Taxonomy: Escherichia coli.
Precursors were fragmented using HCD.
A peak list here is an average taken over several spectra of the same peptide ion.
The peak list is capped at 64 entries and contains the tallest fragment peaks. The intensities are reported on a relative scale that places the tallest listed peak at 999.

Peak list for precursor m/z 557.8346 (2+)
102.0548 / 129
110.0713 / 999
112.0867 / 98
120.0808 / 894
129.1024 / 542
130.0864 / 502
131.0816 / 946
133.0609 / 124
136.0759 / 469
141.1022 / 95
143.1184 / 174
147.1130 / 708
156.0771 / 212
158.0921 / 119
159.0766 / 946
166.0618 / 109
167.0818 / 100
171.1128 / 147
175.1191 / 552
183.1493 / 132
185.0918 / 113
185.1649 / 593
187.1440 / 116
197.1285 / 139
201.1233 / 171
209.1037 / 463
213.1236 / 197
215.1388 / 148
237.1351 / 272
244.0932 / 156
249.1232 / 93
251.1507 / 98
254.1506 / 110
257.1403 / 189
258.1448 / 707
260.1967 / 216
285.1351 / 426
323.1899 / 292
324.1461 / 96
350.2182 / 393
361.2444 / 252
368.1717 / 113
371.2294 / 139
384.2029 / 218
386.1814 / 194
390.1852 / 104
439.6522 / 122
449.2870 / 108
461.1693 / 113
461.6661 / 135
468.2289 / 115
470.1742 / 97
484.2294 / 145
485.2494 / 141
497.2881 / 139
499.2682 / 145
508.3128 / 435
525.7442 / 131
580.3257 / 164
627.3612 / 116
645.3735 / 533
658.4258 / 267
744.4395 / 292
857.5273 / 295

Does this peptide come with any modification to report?
Negative.

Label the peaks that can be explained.
147.1130 = y1 +K, 260.1967 = y2 +L, 361.2444 = y3 +T, 508.3128 = y4 +F, 645.3735 = y5 +H, 323.1899 = y5++, 744.4395 = y6 +V, 857.5273 = y7 +L, 159.0766 = b2 +SA, 258.1448 = b3 +V, 371.2294 = b4 +L, 129.1024 = y1-H2O, 130.0864 = y1-NH3, 627.3612 = y5-H2O, 131.0816 = a2, 143.1184 = internal AV-CO, 171.1128 = internal AV, 187.1440 = internal TL-CO, 197.1285 = internal TL-H2O, 215.1388 = internal TL, 237.1351 = internal VH, 249.1232 = internal FT, 257.1403 = internal HF-CO, 285.1351 = internal HF, 350.2182 = internal LVH, 368.1717 = internal HFT-H2O, 384.2029 = internal VHF, 386.1814 = internal HFT, 449.2870 = internal VLVH, 485.2494 = internal VHFT, 497.2881 = internal LVHF, 499.2682 = internal HFTL, 110.0713 = Imm-H, 120.0808 = Imm-F

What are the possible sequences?
SAVLVHFTLK, probability 0.99

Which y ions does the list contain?
y1, y2, y3, y4, y5, y6 and y7.

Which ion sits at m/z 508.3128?
The peak at m/z 508.3128 is assigned to y4, which represents the last 4 residues (FTLK), charge 1+.

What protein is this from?
FKBP-type 16 kDa peptidyl-prolyl cis-trans isomerase (fkpB, P0AEM0), residues 9 to 18.